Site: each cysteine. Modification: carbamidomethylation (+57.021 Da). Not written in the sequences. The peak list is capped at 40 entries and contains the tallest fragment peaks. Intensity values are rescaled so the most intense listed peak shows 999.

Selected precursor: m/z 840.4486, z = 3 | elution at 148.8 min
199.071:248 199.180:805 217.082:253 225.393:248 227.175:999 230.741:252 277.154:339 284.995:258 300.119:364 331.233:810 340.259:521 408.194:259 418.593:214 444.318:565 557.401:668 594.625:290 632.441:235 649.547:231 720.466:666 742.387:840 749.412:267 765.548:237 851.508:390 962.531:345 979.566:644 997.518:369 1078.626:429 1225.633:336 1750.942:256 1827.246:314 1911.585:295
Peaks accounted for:
m/z 331.233: y3
m/z 444.318: y4
m/z 557.401: y5
m/z 720.466: y6
m/z 851.508: y7
m/z 979.566: y8
m/z 1078.626: y9
m/z 227.175: b2
m/z 340.259: b3
m/z 997.518: b10
m/z 1225.633: b12
m/z 962.531: y8-17
m/z 749.412: b8-18
m/z 199.180: a2
m/z 199.071: ES-18 internal
m/z 217.082: ES internal
m/z 277.154: YL internal
m/z 300.119: PDS internal
m/z 408.194: MYL internal
Peptide call: LILAGPDSTEVESEVQMYLLALK, 99%
Mods: none; Molecular formula: C113H187N25O37S; Calculated mass: 2518.3240 Da; Precursor mass error: -0.0 ppm; Measured neutral mass: 2518.324 Da; Order taken from the database: A4-E10, V11-E12, S13-E14, A21-K23

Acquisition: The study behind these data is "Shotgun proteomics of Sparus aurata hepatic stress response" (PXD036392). This sample is of Sparus aurata origin. Sample conditions: material: liver; trial: hypoxia; time: 48 h. Enzymatic digestion was performed using trypsin. Instrument | Q Exactive.